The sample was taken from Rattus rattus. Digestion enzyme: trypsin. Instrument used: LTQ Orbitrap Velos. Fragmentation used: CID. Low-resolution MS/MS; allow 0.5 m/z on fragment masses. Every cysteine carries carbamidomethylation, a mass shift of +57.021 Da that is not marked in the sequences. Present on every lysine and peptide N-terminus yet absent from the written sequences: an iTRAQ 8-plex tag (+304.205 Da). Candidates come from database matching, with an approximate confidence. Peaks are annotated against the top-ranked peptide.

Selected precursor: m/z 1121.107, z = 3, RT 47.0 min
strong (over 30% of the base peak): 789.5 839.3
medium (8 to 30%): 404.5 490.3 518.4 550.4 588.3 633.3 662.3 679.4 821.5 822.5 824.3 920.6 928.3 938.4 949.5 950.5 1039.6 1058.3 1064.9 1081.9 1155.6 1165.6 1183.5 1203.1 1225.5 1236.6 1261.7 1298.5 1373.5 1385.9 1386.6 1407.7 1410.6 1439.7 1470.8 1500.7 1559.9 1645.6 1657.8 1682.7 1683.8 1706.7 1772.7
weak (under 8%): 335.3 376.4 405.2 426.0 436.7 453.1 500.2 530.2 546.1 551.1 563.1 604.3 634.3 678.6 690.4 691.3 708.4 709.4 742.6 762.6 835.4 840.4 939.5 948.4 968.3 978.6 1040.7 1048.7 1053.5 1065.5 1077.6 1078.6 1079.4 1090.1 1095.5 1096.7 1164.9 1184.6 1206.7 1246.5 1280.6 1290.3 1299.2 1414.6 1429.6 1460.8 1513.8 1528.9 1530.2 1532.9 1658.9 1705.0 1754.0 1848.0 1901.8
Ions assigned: [(335.3, "y(2)"), (550.4, "y(4)"), (679.4, "y(5)"), (839.3, "y(6)"), (938.4, "y(7)"), (1039.6, "y(8)"), (1096.7, "y(9)"), (1183.5, "y(10)"), (404.5, "b(1)"), (518.4, "b(2)"), (633.3, "b(3)"), (690.4, "b(4)"), (789.5, "b(5)"), (949.5, "b(6)"), (1657.8, "b(12)"), (1772.7, "b(13)"), (1901.8, "b(14)"), (1090.1, "b(16)²⁺"), (662.3, "y(5)-NH3"), (821.5, "y(6)-H2O"), (1078.6, "y(9)-H2O"), (1165.6, "y(10)-H2O"), (1280.6, "y(11)-NH3"), (1470.8, "y(25)-H2O²⁺"), (376.4, "a(1)"), (490.3, "a(2)"), (634.3, "b(3) isotope"), (822.5, "y(6)-H2O isotope"), (840.4, "y(6) isotope"), (939.5, "y(7) isotope"), (950.5, "b(6) isotope"), (1040.7, "y(8) isotope"), (1184.6, "y(10) isotope"), (1658.9, "b(12) isotope")]
Potential peptides:
1) VNDGVCDCCDGTDEYNSGTVCENTCR 0.99
Mods: only the fixed ones
Chemical formula: C121[13C]7H201N40[15N]O55S5
Calculated monoisotopic mass: 3360.3000 Da
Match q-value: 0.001
Protein match: Glucosidase 2 subunit beta (Prkcsh, F7EM53)
Order not shown by the fragments: D7-T12, Y15-N16, N23-T24, C25-R26